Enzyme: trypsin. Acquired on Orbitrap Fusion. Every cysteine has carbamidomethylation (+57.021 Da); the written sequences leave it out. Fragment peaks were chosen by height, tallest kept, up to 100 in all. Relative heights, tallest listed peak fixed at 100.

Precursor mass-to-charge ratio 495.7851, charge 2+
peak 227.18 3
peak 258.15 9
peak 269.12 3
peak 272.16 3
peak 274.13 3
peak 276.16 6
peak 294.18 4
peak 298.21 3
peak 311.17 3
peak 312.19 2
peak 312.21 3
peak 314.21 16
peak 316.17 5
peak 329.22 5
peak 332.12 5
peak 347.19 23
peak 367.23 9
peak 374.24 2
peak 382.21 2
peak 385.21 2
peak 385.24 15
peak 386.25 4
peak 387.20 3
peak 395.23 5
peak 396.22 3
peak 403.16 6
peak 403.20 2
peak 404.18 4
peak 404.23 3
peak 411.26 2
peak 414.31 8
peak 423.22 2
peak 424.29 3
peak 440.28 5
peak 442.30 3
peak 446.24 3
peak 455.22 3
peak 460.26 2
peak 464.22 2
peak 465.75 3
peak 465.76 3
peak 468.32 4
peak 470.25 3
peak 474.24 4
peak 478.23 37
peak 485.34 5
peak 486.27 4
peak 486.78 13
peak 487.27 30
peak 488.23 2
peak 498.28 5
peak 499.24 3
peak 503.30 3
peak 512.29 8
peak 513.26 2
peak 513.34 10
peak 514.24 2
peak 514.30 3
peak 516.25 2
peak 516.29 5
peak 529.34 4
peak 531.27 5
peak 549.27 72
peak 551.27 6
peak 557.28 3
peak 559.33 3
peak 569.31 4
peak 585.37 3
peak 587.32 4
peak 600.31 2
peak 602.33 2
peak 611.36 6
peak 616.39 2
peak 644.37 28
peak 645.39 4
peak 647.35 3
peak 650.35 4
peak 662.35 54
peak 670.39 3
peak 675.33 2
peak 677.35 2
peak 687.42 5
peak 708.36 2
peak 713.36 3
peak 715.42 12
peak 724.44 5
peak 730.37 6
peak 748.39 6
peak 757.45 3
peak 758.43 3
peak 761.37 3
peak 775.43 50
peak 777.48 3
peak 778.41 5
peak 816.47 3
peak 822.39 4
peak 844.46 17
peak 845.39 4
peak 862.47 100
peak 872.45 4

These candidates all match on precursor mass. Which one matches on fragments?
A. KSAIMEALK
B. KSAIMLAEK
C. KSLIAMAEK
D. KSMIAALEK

C fits best. The matched b and y ions number 3 for A, 7 for B, 13 for C and 7 for D.

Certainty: 99%
Assignments: 276.16 y2 +EK; 347.19 y3 +A; 478.23 y4 +M; 549.27 y5 +A; 662.35 y6 +I; 775.43 y7 +L; 862.47 y8 +S; 329.22 b3 +KSL; 442.30 b4 +I; 513.34 b5 +A; 644.37 b6 +M; 715.42 b7 +A; 844.46 b8 +E; 258.15 y2-H2O; 423.22 y8-NH3++; 312.19 b3-NH3; 424.29 b4-H2O; 414.31 a4; 485.34 a5; 616.39 a6; 687.42 a7; 486.78 parent-H2O++; 487.27 parent-NH3++; 298.21 int LIA; 314.21 int SLI; 316.17 int IAM; 332.12 int MAE; 385.24 int SLIA; 387.20 int IAMA; 403.16 int AMAE